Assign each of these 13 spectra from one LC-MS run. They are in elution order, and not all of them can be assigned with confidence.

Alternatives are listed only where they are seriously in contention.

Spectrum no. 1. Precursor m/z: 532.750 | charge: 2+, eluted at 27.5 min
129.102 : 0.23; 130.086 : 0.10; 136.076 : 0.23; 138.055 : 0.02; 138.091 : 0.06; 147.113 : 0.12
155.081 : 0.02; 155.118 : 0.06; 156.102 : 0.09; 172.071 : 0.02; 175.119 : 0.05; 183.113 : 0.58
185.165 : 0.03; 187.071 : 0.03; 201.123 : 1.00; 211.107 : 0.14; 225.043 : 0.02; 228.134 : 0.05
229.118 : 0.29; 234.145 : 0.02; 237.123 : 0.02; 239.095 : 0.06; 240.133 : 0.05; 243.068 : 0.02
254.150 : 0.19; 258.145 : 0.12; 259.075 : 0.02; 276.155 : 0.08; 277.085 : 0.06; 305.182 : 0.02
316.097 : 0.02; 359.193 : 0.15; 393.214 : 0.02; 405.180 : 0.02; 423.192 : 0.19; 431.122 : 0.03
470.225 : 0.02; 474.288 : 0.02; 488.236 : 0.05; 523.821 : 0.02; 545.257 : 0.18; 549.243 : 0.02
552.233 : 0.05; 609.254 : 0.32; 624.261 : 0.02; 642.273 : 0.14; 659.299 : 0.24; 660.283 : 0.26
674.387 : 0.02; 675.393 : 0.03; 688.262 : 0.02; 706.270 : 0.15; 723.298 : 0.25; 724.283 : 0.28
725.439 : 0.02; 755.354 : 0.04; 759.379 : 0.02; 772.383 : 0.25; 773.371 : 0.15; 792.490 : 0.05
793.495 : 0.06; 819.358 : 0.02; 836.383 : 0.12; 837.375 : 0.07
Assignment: EVLNGEM(+15.99)EK
Posterior probability: 99%
Alternative assignments: n/a
Matched intensity: 60%
Protein's organism: Mus musculus
Neutral mass: 1063.485 Da
Assignments: {"y1-H2O": 129.102, "y1-NH3": 130.086, "y1": 147.113, "internal NG": 172.071, "internal GE": 187.071, "a2": 201.123, "b2-H2O": 211.107, "internal LN": 228.134, "b2": 229.118, "y2-H2O": 258.145, "internal EM(+15.99)-H2O": 259.075, "y2": 276.155, "internal EM(+15.99)": 277.085, "y3-CH4SO": 359.193, "y3-H2O": 405.180, "y3": 423.192, "y4-CH4SO": 488.236, "y5-CH4SO": 545.257, "y4": 552.233, "y5": 609.254, "y6-CH4SO": 659.299, "y6-NH3": 706.270, "y6": 723.298, "y7-CH4SO": 772.383, "y7-NH3": 819.358, "y7": 836.383}

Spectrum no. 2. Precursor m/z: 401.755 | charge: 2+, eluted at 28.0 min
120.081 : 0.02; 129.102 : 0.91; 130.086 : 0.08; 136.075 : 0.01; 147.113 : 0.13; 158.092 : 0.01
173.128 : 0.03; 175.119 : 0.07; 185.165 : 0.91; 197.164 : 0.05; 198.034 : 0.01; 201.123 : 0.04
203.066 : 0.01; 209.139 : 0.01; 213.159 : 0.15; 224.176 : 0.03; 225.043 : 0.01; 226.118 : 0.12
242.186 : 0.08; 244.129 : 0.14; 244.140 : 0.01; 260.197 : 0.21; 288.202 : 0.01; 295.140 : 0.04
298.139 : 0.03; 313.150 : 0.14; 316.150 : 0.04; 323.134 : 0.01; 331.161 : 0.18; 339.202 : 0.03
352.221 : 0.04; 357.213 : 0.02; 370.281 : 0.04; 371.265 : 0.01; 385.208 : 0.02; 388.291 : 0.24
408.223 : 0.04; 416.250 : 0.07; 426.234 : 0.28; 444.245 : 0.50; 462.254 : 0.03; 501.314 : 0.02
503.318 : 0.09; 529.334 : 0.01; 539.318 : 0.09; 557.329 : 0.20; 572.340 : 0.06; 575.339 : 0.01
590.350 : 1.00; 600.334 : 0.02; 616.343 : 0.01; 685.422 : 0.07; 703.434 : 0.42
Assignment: VLSDKLK
Posterior probability: 99%
Alternative assignments: n/a
Matched intensity: 82%
Protein's organism: Mus musculus
Neutral mass: 801.495 Da
Assignments: {"y1-H2O": 129.102, "y1-NH3": 130.086, "y1": 147.113, "internal LS-CO": 173.128, "a2": 185.165, "internal LS": 201.123, "internal SD": 203.066, "b2": 213.159, "y2-H2O": 242.186, "internal DK": 244.129, "y2": 260.197, "internal LSD-H2O": 298.139, "internal SDK-H2O": 313.150, "internal LSD": 316.150, "internal SDK": 331.161, "y6 2+": 352.221, "internal DKL": 357.213, "y3-H2O": 370.281, "y3-NH3": 371.265, "y3": 388.291, "internal LSDK": 444.245, "y4": 503.318, "y5-H2O": 572.340, "y5": 590.350, "y6-H2O": 685.422, "y6": 703.434}

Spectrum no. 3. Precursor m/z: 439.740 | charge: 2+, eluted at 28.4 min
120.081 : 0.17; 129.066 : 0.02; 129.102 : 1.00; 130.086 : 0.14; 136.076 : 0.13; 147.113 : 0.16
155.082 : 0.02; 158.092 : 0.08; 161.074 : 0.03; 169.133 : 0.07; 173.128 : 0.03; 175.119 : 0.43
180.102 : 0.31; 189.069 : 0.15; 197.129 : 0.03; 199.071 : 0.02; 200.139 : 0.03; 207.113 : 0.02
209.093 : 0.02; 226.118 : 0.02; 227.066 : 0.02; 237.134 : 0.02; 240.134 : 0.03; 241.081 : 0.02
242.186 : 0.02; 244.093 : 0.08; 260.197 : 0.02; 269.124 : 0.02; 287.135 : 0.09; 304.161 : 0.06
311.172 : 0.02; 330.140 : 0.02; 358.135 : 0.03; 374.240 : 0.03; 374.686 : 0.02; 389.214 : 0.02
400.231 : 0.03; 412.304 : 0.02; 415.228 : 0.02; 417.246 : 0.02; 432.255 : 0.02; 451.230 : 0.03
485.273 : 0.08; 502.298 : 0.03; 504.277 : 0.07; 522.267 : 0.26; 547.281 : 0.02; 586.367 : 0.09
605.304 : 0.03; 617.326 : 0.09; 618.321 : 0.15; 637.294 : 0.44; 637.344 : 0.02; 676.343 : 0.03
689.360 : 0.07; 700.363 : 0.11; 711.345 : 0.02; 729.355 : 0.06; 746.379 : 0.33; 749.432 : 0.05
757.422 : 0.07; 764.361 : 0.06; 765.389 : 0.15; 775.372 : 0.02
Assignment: IKDAFER
Posterior probability: 99%
Alternative assignments: n/a
Matched intensity: 30%
Protein's organism: Mus musculus
Neutral mass: 877.465 Da
Assignments: {"imm. F": 120.081, "y1-NH3": 158.092, "y1": 175.119, "b2": 242.186, "y2-NH3": 287.135, "y2": 304.161, "y6-NH3 2+": 374.686, "y3": 451.230, "y4": 522.267, "y5": 637.294, "y6": 765.389}

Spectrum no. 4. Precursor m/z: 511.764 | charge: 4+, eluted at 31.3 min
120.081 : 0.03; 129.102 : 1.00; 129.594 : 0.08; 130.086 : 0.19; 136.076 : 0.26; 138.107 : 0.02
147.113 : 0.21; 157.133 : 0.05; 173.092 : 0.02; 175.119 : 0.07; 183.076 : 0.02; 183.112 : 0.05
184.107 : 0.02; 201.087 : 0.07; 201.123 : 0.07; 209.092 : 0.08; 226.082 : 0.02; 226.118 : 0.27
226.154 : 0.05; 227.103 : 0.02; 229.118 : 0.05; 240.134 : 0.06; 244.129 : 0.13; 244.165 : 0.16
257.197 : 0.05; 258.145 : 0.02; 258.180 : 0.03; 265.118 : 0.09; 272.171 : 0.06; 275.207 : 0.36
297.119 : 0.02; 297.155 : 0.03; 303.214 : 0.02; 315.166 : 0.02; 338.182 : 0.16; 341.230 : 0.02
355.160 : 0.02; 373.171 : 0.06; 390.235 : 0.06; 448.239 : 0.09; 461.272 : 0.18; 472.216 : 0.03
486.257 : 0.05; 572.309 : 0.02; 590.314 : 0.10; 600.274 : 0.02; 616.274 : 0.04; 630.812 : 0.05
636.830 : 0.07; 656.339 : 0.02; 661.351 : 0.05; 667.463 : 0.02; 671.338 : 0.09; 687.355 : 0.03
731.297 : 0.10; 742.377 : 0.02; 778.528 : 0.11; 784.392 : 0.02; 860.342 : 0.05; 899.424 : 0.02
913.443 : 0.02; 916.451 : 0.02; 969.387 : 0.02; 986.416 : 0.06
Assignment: (-17.03)-QQTPPGLCPLAGNSVHADKK
Posterior probability: 60%
Alternative assignments: n/a
Neutral mass: 2043.027 Da
Assignments: {"y1-H2O": 129.102, "y2-NH3 2+": 129.594, "y1-NH3": 130.086, "y2 2+": 138.107, "y1": 147.113, "y2-H2O": 257.197, "y2-NH3": 258.180, "y2": 275.207, "internal ADK": 315.166, "y3": 390.235, "y4": 461.272}

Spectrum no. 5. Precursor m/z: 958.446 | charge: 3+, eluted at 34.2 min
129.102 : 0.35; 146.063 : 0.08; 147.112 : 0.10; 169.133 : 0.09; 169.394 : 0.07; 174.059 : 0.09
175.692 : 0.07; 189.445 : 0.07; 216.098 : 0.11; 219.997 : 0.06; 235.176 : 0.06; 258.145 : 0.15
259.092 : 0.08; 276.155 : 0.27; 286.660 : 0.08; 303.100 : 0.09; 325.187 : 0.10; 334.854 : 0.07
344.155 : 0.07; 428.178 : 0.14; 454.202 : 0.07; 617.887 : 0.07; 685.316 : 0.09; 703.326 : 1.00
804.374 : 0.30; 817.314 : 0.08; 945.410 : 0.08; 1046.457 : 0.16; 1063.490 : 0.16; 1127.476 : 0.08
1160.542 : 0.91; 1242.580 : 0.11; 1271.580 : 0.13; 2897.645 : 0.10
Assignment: (+42.01)-MEEGGRDKTPVQSQQPSATTPSGADEK
Posterior probability: 90%
Alternative assignments: n/a
Matched intensity: 84%
Protein's organism: Mus musculus
Neutral mass: 2872.316 Da
Assignments: {"y1-H2O": 129.102, "a1": 146.063, "y1": 147.112, "b1": 174.059, "internal QS": 216.098, "y2-H2O": 258.145, "internal EE": 259.092, "y2": 276.155, "b2": 303.100, "internal PVQ": 325.187, "internal QSQ": 344.155, "internal PSGAD": 428.178, "y7-H2O": 685.316, "y7": 703.326, "y8": 804.374, "b7": 817.314, "b8": 945.410, "b9": 1046.457, "y11": 1063.490, "y12": 1160.542, "b11": 1242.580, "y13-NH3": 1271.580}

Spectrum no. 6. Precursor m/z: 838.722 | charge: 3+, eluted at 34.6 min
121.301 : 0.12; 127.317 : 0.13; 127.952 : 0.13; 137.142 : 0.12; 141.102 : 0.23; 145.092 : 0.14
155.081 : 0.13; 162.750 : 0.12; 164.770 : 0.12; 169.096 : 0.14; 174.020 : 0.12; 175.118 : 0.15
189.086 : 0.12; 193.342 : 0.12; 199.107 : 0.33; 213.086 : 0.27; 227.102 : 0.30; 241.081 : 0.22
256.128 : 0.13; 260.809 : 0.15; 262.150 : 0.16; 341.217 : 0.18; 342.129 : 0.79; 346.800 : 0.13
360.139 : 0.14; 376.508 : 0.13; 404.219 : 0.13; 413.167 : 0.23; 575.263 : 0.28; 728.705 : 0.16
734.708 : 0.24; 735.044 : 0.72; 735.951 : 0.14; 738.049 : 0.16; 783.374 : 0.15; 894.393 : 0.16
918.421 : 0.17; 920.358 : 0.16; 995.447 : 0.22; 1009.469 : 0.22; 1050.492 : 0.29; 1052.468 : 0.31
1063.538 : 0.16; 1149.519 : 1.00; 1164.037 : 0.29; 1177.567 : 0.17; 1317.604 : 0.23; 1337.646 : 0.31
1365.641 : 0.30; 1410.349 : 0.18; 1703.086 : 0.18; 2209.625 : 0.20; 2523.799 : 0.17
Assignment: TSPEPQRENASPAPGTTAEEAMSR
Posterior probability: 90%
Alternative assignments: n/a
Matched intensity: 31%
Protein's organism: Mus musculus
Neutral mass: 2513.144 Da
Assignments: {"y1": 175.118, "b2": 189.086, "internal ASP": 256.128, "y2": 262.150, "y11 2+": 575.263, "y8": 894.393, "y9": 995.447, "y20 2+": 1050.492, "y10": 1052.468, "y11": 1149.519, "y13": 1317.604, "a13": 1337.646, "b13": 1365.641}

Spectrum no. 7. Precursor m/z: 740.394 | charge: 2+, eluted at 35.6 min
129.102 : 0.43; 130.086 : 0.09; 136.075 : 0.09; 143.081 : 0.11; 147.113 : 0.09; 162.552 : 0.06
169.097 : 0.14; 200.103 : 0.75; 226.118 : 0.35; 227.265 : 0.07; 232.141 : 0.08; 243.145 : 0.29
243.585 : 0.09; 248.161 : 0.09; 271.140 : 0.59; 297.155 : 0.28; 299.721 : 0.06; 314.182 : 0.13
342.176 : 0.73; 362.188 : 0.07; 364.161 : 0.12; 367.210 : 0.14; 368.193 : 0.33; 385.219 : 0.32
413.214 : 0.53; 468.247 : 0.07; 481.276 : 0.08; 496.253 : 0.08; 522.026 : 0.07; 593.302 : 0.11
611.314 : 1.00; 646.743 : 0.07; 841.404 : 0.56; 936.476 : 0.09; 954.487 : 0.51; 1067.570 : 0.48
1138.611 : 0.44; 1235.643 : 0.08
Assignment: AAGAAAIITEPEHTK
Posterior probability: 99%
Alternative assignments: n/a
Matched intensity: 83%
Protein's organism: Mus musculus
Neutral mass: 1478.773 Da
Assignments: {"y1-H2O": 129.102, "y1-NH3": 130.086, "b2": 143.081, "y1": 147.113, "b3": 200.103, "a4": 243.145, "y2": 248.161, "b4": 271.140, "a5": 314.182, "b5": 342.176, "internal PEH": 364.161, "y3-H2O": 367.210, "y3-NH3": 368.193, "y3": 385.219, "b6": 413.214, "y4-H2O": 496.253, "y5-H2O": 593.302, "y5": 611.314, "y7": 841.404, "y8-H2O": 936.476, "y8": 954.487, "y9": 1067.570, "y10": 1138.611}

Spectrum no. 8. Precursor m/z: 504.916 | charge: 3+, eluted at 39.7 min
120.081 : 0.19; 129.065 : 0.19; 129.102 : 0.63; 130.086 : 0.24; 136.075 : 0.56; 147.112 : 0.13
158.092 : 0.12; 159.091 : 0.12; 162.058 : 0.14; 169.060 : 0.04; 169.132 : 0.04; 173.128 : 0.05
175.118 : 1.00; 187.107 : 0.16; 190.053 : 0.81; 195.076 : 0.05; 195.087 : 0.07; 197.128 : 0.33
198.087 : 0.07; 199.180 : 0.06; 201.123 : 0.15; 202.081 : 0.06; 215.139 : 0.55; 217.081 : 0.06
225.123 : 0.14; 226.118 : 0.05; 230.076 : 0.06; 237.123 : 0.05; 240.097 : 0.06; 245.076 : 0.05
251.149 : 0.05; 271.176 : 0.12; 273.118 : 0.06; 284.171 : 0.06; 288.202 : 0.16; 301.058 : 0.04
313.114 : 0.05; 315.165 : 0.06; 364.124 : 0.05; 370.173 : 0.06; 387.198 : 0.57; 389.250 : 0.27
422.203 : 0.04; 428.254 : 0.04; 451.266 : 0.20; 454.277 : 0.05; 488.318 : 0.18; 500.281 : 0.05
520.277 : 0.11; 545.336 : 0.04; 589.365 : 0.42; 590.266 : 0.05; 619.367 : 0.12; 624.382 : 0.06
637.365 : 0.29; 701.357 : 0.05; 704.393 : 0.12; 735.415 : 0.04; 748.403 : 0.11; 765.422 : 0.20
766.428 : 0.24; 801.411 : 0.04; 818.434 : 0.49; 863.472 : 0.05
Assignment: KLYDYESNIPDR
Posterior probability: 90%
Alternative assignments: n/a
Matched intensity: 25%
Protein's organism: Mus musculus
Neutral mass: 1511.726 Da
Assignments: {"imm. Y": 136.075, "y1-NH3": 158.092, "y1": 175.118, "y2-NH3": 273.118, "internal SNI": 315.165, "y3-NH3": 370.173, "y3": 387.198, "y4": 500.281, "b4": 520.277, "y6": 701.357}

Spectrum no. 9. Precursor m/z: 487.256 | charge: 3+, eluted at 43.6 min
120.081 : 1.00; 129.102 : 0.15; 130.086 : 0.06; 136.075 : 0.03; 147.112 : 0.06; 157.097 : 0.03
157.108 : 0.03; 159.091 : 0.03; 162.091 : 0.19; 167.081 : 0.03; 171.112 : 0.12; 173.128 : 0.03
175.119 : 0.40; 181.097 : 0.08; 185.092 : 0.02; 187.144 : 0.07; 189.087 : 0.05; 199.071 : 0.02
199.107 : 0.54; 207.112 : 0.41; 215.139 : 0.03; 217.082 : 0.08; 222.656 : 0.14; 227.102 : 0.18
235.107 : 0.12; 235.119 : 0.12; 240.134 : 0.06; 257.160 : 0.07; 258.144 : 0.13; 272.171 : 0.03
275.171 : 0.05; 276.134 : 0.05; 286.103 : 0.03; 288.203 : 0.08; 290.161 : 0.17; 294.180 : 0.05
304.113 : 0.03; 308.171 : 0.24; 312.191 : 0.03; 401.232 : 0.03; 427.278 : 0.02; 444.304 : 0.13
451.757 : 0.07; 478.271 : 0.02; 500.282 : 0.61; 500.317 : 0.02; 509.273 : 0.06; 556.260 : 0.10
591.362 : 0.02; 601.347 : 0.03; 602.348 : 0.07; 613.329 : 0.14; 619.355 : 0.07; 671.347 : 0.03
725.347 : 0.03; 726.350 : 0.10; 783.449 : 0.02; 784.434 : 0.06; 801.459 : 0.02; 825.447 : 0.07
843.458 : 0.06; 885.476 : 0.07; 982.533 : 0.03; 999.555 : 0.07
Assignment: FSPEPTLEDIRR
Posterior probability: 99%
Alternative assignments: n/a
Matched intensity: 67%
Protein's organism: Mus musculus
Neutral mass: 1458.746 Da
Assignments: {"imm. F": 120.081, "internal SP-CO": 157.097, "y1-H2O": 157.108, "internal SP-H2O": 167.081, "internal PT-CO": 171.112, "y1": 175.119, "internal PT-H2O": 181.097, "internal SP": 185.092, "internal TL-CO": 187.144, "internal PT": 199.107, "a2": 207.112, "internal TL": 215.139, "y3 2+": 222.656, "internal PE": 227.102, "b2": 235.107, "internal PTL-H2O": 294.180, "internal PTL": 312.191, "y6 2+": 401.232, "y3-NH3": 427.278, "y3": 444.304, "y7 2+": 451.757, "y8 2+": 500.282, "internal PTLED": 556.260, "y10 2+": 613.329, "y5-NH3": 671.347, "y6-H2O": 783.449, "y6-NH3": 784.434, "y6": 801.459, "y7-NH3": 885.476, "y8-NH3": 982.533, "y8": 999.555}

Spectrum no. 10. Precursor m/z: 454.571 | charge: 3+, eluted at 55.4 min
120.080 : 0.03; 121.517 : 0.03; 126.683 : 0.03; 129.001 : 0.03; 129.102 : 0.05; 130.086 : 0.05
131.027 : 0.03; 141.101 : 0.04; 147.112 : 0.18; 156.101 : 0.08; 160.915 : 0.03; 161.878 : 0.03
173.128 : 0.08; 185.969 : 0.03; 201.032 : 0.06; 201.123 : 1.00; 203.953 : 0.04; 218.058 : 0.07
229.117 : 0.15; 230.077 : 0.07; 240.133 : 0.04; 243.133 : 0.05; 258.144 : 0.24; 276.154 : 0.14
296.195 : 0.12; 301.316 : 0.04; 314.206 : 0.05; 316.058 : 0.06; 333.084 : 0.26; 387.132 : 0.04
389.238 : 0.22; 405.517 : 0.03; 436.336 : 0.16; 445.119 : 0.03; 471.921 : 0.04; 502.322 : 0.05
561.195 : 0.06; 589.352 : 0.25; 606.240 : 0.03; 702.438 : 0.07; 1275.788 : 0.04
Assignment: DICNDVLSLLEK
Posterior probability: 99%
Alternative assignments: n/a
Matched intensity: 74%
Protein's organism: Mus musculus
Neutral mass: 1360.691 Da
Assignments: {"y1-H2O": 129.102, "y1-NH3": 130.086, "y1": 147.112, "a2": 201.123, "internal CN": 218.058, "b2": 229.117, "internal ND": 230.077, "internal LE": 243.133, "y2-H2O": 258.144, "y2": 276.154, "internal LSL-H2O": 296.195, "internal LSL": 314.206, "internal CND": 333.084, "y3": 389.238, "y4": 502.322, "b5": 561.195, "y5": 589.352, "y6": 702.438}

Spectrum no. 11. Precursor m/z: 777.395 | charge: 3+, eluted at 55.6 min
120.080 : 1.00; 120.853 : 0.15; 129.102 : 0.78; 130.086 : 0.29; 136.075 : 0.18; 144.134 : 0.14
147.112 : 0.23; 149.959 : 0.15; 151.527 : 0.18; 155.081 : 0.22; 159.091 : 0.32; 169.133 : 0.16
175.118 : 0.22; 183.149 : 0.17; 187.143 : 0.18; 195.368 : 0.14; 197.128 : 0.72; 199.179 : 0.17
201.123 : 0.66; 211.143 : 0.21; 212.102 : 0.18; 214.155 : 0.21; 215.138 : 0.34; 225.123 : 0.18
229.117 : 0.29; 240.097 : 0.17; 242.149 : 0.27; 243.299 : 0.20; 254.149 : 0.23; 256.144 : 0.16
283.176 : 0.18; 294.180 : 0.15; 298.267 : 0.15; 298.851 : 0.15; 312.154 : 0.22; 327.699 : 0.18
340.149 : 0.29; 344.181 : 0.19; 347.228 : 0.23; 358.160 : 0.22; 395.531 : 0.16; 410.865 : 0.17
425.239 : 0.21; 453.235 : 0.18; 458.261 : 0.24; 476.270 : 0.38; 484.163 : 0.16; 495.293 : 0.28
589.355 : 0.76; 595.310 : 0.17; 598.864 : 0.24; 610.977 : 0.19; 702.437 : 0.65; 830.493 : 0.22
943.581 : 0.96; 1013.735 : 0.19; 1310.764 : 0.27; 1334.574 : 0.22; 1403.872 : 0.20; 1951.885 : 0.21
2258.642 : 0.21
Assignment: ELDLSNNCMGGPGVLQLLESLK
Posterior probability: 90%
Alternative assignments: n/a
Matched intensity: 43%
Protein's organism: Mus musculus
Neutral mass: 2329.163 Da
Assignments: {"y1-H2O": 129.102, "y1-NH3": 130.086, "y1": 147.112, "internal GGP": 212.102, "a2": 215.138, "b2-H2O": 225.123, "internal PGV": 254.149, "b3-H2O": 340.149, "y3": 347.228, "b3": 358.160, "b4-H2O": 453.235, "y4-H2O": 458.261, "y4": 476.270, "internal PGVLQ": 495.293, "y5": 589.355, "y11 2+": 598.864, "y6": 702.437, "y7": 830.493, "y8": 943.581, "y13": 1310.764}

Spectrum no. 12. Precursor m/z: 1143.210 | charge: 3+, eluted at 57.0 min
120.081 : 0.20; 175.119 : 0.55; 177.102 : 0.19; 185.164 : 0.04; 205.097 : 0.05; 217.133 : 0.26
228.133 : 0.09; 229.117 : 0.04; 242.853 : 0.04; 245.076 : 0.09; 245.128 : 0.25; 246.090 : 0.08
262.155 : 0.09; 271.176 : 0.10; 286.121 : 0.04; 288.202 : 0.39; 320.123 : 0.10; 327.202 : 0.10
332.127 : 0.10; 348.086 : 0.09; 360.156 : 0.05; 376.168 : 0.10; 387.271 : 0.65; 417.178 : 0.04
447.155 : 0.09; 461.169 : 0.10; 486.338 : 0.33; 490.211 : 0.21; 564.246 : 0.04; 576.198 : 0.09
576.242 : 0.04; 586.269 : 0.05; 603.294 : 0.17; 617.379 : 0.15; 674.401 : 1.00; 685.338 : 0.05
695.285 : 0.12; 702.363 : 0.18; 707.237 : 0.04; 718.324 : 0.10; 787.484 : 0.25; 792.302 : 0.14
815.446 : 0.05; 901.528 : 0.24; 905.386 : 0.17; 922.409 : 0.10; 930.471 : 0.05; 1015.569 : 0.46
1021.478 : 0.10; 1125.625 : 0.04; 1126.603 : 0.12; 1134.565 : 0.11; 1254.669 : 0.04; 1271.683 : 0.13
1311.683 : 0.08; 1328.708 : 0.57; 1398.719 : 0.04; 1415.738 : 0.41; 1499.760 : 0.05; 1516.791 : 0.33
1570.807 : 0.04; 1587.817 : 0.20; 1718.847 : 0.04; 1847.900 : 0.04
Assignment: GFDPFMNLVIDECVEMATSGQQNNIGMVVIR
Posterior probability: 99%
Alternative assignments: n/a
Matched intensity: 93%
Protein's organism: Mus musculus
Neutral mass: 3426.608 Da
Assignments: {"imm. F": 120.081, "y1": 175.119, "a2": 177.102, "b2": 205.097, "internal PF-CO": 217.133, "internal NL": 228.133, "internal ID": 229.117, "internal DE": 245.076, "internal PF": 245.128, "internal MN": 246.090, "y2-NH3": 271.176, "y2": 288.202, "b3": 320.123, "internal NLV": 327.202, "internal ECV": 332.127, "internal DEC": 348.086, "internal FDP": 360.156, "internal PFM": 376.168, "y3": 387.271, "b4": 417.178, "internal DECV": 447.155, "internal IDEC": 461.169, "y4": 486.338, "internal PFMN": 490.211, "b5": 564.246, "internal PFMNL": 603.294, "y5": 617.379, "y6": 674.401, "b6": 695.285, "internal PFMNLV": 702.363, "y7": 787.484, "b7-NH3": 792.302, "y8": 901.528, "b8-NH3": 905.386, "b8": 922.409, "y9": 1015.569, "b9": 1021.478, "y10-NH3": 1126.603, "b10": 1134.565, "y11-NH3": 1254.669, "y11": 1271.683, "y12-NH3": 1311.683, "y12": 1328.708, "y13-NH3": 1398.719, "y13": 1415.738, "y14-NH3": 1499.760, "y14": 1516.791, "y15-NH3": 1570.807, "y15": 1587.817, "y17": 1847.900}

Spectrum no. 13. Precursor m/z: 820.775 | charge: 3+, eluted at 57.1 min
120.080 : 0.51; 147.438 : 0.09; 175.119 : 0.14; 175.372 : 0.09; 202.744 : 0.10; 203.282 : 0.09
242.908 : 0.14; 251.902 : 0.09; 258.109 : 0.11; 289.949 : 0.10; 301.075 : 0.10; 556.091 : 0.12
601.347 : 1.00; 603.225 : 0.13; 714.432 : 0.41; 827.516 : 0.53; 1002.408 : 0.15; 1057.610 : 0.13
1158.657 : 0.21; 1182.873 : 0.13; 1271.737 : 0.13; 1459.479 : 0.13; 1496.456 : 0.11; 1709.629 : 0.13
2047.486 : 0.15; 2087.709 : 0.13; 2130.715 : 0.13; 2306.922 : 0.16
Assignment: TDEQEVINFLLTTEIIPLCLR
Posterior probability: 90%
Alternative assignments: n/a
Matched intensity: 61%
Protein's organism: Mus musculus
Neutral mass: 2459.303 Da
Assignments: {"imm. F": 120.080, "y1": 175.119, "internal EQ": 258.109, "y5": 601.347, "b5": 603.225, "y6": 714.432, "y7": 827.516, "y9": 1057.610, "y10": 1158.657, "y11": 1271.737}

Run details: organism=Mus musculus. Recorded for this sample: strain: Neuro-2a; material: cell lysate pulldown; genotype: GFP-ataxin-1[85Q] expression; treatment: arsenite; dose: 300 uM; time: 1 h arsenite after 24 h transfection; extract: GFP-trap pulldown. Digestion was done with trypsin. The mass spectrometer used for acquisition was Q Exactive.